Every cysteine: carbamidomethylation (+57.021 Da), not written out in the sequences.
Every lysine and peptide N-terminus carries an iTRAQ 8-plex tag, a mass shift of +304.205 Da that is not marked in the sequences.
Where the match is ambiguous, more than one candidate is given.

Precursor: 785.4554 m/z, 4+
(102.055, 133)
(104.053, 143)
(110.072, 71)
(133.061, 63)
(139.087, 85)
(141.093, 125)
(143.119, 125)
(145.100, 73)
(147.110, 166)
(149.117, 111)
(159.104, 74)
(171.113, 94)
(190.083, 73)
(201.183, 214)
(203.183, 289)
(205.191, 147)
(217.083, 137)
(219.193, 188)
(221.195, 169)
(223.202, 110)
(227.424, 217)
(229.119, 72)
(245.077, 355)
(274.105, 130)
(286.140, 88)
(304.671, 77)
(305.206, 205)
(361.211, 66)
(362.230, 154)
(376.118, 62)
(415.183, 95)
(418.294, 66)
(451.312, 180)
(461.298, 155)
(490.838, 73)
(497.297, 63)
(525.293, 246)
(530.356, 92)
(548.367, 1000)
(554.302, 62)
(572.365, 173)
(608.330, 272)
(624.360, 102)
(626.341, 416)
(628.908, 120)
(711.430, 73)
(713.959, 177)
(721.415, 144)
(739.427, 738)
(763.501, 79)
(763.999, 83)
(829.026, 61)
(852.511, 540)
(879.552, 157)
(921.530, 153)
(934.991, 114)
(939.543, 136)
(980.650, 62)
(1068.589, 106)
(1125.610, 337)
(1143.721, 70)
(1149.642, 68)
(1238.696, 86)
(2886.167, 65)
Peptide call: GYTLLSEGIDEMVGIIYKPK (0.99)
Chemical formula: C123[13C]21H236N31[15N]3O40S
Precursor mass error: +3.5 ppm
Matched intensity: 66%
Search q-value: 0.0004
Neutral mass: 3137.792 Da
Order not fixed by the main ion series: D10-E11, G14-I15
Explained peaks: 102.055 (imm(E)), 104.053 (imm(M)), 143.119 (GI-CO internal), 171.113 (GI internal), 217.083 (SE internal), 229.119 (ID internal), 245.077 (DE internal), 286.140 (GID internal), 362.230 (b(1)), 376.118 (DEM internal), 415.183 (EGID internal), 451.312 (y(1)), 490.838 (y(3)++), 497.297 (a(2)), 525.293 (b(2)), 530.356 (y(2)-H2O), 548.367 (y(2)), 572.365 (y(4)++), 608.330 (b(3)-H2O), 626.341 (b(3)), 628.908 (y(5)++), 711.430 (a(4)), 713.959 (y(7)++), 721.415 (b(4)-H2O), 739.427 (b(4)), 763.501 (y(8)++), 763.999 (y(8)++ isotope), 829.026 (y(9)++), 852.511 (b(5)), 921.530 (b(6)-H2O), 939.543 (b(6)), 1068.589 (b(7)), 1125.610 (b(8)), 1143.721 (y(4)), 1238.696 (b(9))

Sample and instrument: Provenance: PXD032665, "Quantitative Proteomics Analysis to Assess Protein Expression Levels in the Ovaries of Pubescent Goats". The specimen is from Capra hircus. Sample conditions: strain: Anhui white goat; material: ovary; itraq mix: prepubertal and pubertal ovaries. Proteolysis: trypsin. Tandem mass spectra were obtained on Q Exactive HF.